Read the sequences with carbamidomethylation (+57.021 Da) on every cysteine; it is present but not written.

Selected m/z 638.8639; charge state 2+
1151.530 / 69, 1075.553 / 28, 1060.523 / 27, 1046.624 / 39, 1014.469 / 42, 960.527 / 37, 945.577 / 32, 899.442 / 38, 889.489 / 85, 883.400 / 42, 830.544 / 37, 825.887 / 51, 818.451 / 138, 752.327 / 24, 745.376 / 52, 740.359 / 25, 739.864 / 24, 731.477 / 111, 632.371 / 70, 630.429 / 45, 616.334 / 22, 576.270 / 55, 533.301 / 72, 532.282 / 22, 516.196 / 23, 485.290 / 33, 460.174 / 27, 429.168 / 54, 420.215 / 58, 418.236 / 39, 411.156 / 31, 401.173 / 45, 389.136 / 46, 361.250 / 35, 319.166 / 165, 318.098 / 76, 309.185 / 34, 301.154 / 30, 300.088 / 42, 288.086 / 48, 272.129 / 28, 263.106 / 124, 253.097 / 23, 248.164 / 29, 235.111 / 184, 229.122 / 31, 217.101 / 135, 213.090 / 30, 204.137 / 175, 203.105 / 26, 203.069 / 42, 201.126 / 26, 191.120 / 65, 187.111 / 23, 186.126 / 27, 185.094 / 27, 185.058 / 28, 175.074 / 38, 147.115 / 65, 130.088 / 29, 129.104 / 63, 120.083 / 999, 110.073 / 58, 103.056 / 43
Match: ETTDVTGLVLTK, 0.90
Elemental formula: C55H97N13O21; Monoisotopic mass: 1275.6922 Da; Matched intensity: 14%; Precursor neutral mass: 1275.713 Da; Order not shown by the fragments: E1-T2, G7-V9
Labelled peaks: 731.477 y7, 147.115 y1, 129.104 y1-H2O, 429.168 b4-H2O, 630.429 y6, 1046.624 y10, 830.544 y8, 361.250 y3, 945.577 y9, 213.090 b2-H2O, 130.088 y1-NH3, 248.164 y2, 203.105 a2
Apparently also in the isolation window: AFDSIEMPVNR (2+, m/z 639.82): 485.290 y4, 616.334 y5, 745.376 y6, 1060.523 y9

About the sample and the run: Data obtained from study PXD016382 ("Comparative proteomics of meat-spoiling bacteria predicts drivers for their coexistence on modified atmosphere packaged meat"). Sample conditions: material: bacterial cells; medium: meat simulation medium; time: exponential growth phase. Protease: trypsin. Acquisition details: instrument Q Exactive HF-X, fragmentation HCD.